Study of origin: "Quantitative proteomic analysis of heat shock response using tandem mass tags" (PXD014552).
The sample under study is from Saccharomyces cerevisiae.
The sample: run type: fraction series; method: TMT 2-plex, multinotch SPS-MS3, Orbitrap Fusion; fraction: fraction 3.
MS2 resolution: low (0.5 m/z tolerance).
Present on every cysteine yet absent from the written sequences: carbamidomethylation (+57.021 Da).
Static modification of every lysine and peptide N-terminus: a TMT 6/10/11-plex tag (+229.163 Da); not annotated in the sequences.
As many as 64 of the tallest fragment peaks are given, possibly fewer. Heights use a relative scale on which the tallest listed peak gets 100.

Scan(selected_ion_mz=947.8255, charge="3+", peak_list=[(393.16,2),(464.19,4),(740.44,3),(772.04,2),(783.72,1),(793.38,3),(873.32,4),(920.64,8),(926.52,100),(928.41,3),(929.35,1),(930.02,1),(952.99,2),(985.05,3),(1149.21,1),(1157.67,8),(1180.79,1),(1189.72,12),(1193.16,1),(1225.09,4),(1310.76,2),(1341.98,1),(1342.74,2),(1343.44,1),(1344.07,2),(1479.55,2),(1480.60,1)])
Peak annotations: nothing assigned
Interpretation: no peptide assigned